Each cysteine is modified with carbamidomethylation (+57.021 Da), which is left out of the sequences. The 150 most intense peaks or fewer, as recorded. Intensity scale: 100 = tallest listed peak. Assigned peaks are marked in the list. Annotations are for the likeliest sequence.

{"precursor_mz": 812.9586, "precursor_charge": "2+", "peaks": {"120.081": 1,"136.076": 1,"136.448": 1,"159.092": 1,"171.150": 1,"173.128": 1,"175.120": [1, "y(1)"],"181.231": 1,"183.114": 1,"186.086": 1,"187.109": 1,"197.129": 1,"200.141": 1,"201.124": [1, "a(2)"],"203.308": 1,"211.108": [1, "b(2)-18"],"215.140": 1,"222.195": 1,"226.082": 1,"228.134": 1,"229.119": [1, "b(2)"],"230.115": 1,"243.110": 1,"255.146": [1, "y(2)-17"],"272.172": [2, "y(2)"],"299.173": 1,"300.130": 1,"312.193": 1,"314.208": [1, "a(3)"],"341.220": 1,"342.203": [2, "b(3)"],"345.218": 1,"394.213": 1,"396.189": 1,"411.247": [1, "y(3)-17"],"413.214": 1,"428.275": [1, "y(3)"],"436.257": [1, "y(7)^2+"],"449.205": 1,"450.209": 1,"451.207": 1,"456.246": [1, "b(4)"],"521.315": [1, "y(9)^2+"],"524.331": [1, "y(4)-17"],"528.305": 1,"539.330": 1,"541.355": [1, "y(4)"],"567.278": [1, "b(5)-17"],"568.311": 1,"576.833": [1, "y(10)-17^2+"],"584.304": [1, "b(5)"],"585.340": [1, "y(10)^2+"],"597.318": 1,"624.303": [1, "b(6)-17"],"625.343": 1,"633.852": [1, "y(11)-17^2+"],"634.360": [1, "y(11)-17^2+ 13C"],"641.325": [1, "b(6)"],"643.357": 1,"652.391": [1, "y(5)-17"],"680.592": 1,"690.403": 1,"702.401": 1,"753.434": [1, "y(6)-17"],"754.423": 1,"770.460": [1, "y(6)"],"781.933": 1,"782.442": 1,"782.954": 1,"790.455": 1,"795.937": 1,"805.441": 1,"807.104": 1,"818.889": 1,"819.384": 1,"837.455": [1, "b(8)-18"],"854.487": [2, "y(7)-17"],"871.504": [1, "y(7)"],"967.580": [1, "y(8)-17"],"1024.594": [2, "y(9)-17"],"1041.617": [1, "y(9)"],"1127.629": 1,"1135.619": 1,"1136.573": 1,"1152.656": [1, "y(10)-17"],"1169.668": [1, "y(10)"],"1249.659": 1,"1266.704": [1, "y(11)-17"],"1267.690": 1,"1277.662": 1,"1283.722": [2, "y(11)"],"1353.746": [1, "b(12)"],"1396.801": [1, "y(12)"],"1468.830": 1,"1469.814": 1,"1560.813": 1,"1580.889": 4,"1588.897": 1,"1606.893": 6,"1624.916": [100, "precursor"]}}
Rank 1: (+27.99)-TVLNQGLTTQLRPR
Confidence in the match: very low
Measured neutral mass: 1623.903 Da

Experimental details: The sample was sourced from Sordaria macrospora. Enzyme used for proteolysis: trypsin. These spectra were measured on Q Exactive HF. The peak lists were processed by MaxQuant, which moves fragments of known charge to their 1+ m/z.